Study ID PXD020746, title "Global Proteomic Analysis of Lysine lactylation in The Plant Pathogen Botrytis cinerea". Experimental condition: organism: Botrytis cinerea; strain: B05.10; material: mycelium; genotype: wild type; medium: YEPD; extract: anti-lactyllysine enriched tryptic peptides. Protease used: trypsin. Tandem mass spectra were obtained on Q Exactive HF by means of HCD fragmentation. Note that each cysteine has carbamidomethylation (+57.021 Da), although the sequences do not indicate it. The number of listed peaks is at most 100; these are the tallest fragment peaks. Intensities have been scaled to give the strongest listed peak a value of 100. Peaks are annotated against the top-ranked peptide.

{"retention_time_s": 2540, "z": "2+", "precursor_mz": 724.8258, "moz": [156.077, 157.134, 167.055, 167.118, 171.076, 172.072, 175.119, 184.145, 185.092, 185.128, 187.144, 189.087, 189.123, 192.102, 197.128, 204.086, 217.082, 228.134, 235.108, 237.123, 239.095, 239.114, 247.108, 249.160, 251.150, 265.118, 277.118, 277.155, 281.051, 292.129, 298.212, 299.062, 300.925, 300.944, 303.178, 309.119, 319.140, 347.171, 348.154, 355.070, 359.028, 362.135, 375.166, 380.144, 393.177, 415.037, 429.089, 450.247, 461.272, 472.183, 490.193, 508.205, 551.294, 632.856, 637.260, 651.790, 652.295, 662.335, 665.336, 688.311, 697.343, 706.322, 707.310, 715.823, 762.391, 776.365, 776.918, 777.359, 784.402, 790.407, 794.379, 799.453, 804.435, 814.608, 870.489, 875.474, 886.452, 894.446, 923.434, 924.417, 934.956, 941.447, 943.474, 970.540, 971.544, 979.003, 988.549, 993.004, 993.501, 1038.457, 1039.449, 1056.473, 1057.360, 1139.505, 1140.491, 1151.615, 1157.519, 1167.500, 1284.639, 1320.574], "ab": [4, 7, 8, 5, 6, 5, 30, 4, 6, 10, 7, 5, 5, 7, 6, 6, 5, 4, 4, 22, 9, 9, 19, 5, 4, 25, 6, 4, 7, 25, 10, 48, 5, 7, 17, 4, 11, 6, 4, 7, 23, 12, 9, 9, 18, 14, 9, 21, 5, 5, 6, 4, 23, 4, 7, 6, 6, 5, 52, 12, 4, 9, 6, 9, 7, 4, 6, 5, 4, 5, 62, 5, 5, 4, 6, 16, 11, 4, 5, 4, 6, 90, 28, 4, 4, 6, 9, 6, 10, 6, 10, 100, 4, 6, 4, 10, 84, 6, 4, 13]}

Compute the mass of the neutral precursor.
Subtract 1.00728 from the m/z and multiply the result by 2: 1447.637 Da.

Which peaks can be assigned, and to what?
175.119: y1+, 189.087: int TD-CO, 217.082: int TD, 235.108: int AY, 237.123: int YT-CO, 247.108: int YT-H2O, 265.118: int YT, 277.118: int FE, 292.129: b3+, 303.178: y2+, 362.135: int YTD-H2O, 375.166: b4-H2O+, 380.144: int YTD, 393.177: b4+, 450.247: y3+, 490.193: b5-H2O+, 508.205: b5+, 551.294: y4+, 637.260: b6-H2O+, 651.790: y10-H2O++, 652.295: y10-H2O++ M+1, 665.336: y5+, 715.823: precursor-H2O++, 776.365: y6-H2O+, 777.359: y6-NH3+, 794.379: y6+, 923.434: y7-H2O+, 924.417: y7-NH3+, 941.447: y7+, 1038.457: y8-H2O+, 1039.449: y8-NH3+, 1056.473: y8+, 1139.505: y9-H2O+, 1140.491: y9-NH3+, 1157.519: y9+, 1320.574: y10+

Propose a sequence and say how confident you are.
GAYTDFENTFQR (confidence 0.99)

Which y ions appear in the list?
y1, y2, y3, y4, y5, y6, y7, y8, y9 and y10.